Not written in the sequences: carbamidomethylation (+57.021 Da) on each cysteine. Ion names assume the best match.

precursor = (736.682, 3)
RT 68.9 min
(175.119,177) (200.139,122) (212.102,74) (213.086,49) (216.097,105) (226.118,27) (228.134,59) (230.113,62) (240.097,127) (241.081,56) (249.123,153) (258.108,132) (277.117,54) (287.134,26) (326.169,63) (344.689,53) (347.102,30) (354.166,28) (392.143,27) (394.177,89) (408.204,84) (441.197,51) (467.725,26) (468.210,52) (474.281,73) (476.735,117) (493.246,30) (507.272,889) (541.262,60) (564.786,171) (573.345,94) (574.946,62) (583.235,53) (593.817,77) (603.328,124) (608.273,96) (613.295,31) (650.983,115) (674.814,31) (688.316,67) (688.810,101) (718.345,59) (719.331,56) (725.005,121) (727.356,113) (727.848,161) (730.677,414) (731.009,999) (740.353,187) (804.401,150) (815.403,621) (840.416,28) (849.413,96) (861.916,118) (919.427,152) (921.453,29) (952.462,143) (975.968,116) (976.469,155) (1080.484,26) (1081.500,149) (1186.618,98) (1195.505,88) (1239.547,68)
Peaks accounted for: y1 175.119 | int. QV-CO 200.139 | int. PD 213.086 | int. QV 228.134 | a2 230.113 | b2-H2O 240.097 | b2-NH3 241.081 | b2 258.108 | b3-NH3 354.166 | y6^2 408.204 | y7-H2O^2 467.725 | b4-H2O 468.210 | y3 474.281 | y7^2 476.735 | y8^2 541.262 | b5-H2O 583.235 | y4 603.328 | y16^3 650.983 | b12-H2O^2 688.316 | b12-NH3^2 688.810 | y5 718.345 | p-H2O^3 730.677 | p-NH3^3 731.009 | y12^2 740.353 | y13^2 804.401 | y6 815.403 | y14^2 861.916 | y15^2 919.427 | y7 952.462 | y16^2 975.968 | y16^2 13C 976.469 | y8 1081.500 | b11-NH3 1239.547
Proposed peptides:
#1 QEIDDKGNQVEHPDEWLR (prob. 99%)
PTMs: none; Monoisotopic mass: 2207.0243 Da; Explained intensity: 62%; Bonds covered: 12 of 17; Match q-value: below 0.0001; From protein: Alpha-1,4 glucan phosphorylase (NEMVEDRAFT_v1g246875, A7SR65); Position in protein: 170-187; Taxon: Nematostella vectensis; Observed mass: 2207.024 Da; Order taken from the database: Q1-E2, G7-V10, W16-L17

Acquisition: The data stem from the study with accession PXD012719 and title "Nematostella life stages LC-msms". The biological material was derived from Nematostella vectensis. Proteolysis: trypsin. MS/MS on Q Exactive, fragmentation by HCD.